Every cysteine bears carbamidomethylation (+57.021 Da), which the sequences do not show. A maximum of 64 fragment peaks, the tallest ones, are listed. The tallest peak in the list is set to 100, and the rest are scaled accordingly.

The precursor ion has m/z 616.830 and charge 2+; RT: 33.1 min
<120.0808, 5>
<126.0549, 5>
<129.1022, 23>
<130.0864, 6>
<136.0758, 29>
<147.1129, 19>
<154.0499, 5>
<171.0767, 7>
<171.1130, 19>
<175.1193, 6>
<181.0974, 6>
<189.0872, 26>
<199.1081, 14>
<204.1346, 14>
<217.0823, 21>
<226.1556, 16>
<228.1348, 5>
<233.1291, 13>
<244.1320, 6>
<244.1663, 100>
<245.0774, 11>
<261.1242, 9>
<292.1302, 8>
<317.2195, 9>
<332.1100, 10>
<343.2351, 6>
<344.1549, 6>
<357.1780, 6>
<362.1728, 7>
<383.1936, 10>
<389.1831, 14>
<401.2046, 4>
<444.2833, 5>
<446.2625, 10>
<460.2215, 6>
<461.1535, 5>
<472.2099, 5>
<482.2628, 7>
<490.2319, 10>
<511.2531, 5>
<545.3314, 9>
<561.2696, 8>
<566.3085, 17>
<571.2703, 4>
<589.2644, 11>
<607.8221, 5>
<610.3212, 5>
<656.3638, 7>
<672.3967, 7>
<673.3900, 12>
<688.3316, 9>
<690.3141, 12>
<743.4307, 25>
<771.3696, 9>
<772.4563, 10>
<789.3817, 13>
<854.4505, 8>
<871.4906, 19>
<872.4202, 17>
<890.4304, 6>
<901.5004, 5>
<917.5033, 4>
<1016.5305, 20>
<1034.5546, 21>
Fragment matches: 244.1663: y2, 136.0758: imm. Y, 743.4307: y7, 129.1022: y1-18, 1034.5546: y9, 871.4906: y8, 171.1130: a2, 147.1129: y1, 566.3085: y10^2+, 872.4202: b8-18, 226.1556: y2-18, 199.1081: b2, 389.1831: int. PYQ, 789.3817: b7, 233.1291: int. PY-28, 690.3141: b6, 589.2644: int. PYQAE, 490.2319: b4, 771.3696: b7-18, 261.1242: int. PY, 688.3316: int. PYQAEV, 561.2696: b5, 292.1302: int. YQ, 362.1728: b3, 672.3967: y6, 890.4304: b8, 130.0864: y1-17, 181.0974: b2-18, 343.2351: y3, 460.2215: int. PYQA, 444.2833: y4, 607.8221: precursor-18^2+, 401.2046: int. AEVT
Best candidate: TPYQAEVTVPK
How sure: almost certain, 99%
Modifications: none | Matched intensity: 65% | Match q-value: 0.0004 | Measured neutral mass: 1231.645 Da

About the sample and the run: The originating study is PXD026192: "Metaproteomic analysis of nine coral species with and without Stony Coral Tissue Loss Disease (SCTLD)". Conditions of this sample: organism: Meandrina meandrites; material: coral nubbin (tissue with skeleton). The digestion used trypsin. The instrument was Orbitrap Fusion Lumos.